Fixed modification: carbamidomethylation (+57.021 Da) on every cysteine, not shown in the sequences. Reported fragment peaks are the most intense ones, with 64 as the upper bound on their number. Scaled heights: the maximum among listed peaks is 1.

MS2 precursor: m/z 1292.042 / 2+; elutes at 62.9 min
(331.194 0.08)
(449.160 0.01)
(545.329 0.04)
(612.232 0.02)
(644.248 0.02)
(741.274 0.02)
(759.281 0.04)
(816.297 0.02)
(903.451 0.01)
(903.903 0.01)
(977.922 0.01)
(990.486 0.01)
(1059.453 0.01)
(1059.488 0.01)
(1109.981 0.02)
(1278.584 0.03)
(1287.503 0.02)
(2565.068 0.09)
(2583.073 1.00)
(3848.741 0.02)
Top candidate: DSYTYEGTDSSVCQSGDWTISPK, 90%
Chemical formula: C109H159N27O44S
Cleavages seen: 7 of 22
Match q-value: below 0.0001
Order taken from the database: D1-E6, T8-V12, C13-Q14, G16-W18, T19-I20, S21-K23
Fragment annotation:
ion	m/z
p	2583.073
y3	331.194
y5	545.329
b6	759.281
y11	1278.584
b5-H2O	612.232
b6-H2O	741.274
b12-H2O	1287.503
b7	816.297
y9	990.486
y8	903.451
b4-H2O	449.160
y17-H2O 2+	903.903

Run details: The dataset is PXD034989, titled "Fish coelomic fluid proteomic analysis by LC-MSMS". The digestion used trypsin. Spectrometer: timsTOF Pro.